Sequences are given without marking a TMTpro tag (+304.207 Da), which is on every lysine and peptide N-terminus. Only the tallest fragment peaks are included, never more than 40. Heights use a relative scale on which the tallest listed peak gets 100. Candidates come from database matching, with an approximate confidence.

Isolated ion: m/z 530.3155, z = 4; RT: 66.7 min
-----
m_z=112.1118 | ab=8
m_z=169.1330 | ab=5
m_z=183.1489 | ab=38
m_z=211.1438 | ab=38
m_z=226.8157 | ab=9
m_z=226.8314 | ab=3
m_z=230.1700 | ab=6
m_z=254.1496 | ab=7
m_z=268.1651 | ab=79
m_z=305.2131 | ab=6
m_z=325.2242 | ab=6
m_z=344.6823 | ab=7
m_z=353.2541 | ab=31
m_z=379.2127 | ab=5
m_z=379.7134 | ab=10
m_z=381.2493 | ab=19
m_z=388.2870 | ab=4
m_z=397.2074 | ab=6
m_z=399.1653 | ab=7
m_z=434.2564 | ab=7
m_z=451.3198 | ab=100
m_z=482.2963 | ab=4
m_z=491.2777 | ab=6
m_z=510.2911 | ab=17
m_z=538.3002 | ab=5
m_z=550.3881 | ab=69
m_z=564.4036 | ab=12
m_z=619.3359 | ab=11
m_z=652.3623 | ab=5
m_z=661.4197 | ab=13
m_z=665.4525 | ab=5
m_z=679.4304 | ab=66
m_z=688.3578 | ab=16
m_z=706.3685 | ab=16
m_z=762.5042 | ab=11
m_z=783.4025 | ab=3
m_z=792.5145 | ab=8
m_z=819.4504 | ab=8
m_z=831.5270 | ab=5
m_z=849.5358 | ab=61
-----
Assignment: EGQSLPVGVGQPTLK (99%)
Calculated monoisotopic mass: 2117.2341 Da
Mass error: -0.6 ppm
Share of listed intensity explained: 28%
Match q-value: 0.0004
Order not shown by the fragments: P6-Q11
Peak assignments: {"y1": 451.3198, "y2": 564.4036, "y3": 665.4525, "y4": 762.5042, "b1": 434.2564, "b2": 491.2777, "b3": 619.3359, "b4": 706.3685, "b5": 819.4504, "b4-H2O": 688.3578, "internal PVG": 254.1496, "internal PVGVGQ": 538.3002, "intact tag": 305.2131}

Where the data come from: The peptides result from digestion with trypsin. The instrument in this experiment was Orbitrap Fusion Lumos.